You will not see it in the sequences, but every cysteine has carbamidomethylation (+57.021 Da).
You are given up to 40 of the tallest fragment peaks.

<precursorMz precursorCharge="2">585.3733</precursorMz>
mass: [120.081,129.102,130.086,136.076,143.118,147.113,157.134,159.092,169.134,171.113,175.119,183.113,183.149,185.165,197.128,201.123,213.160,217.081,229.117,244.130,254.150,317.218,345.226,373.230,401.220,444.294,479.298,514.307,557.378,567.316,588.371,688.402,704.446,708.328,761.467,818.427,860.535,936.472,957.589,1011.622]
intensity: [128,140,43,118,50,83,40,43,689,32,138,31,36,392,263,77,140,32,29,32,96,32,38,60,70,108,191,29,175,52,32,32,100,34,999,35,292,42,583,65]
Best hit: VIPVGFIVVAR
Assignment confidence: 0.99
Molecular formula: C57H96N14O12
Calculated mass: 1168.7332 Da
Mass error: -1.0 ppm
Matched intensity: 81%
Backbone bonds with an ion: 8 of 10
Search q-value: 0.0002
Stretches of unproven order: V1-I2, V9-A10
Explained peaks:
761.467 → y7
169.134 → PV-CO internal
957.589 → y9
185.165 → a2
860.535 → y8
197.128 → PV internal
479.298 → y9++
557.378 → y5
213.160 → b2
175.119 → y1
120.081 → immonium F
444.294 → y4
704.446 → y6
254.150 → PVG internal
401.220 → PVGF internal
143.118 → VA-CO internal
345.226 → y3
171.113 → VA internal
514.307 → PVGFI internal

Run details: Conditions of this sample: organism: Metallosphaera javensis; material: whole cells; treatment: none (host monoculture). Enzymatic digestion was performed using trypsin. The measurements used Orbitrap Exploris 480 as the mass spectrometer and HCD for fragmentation.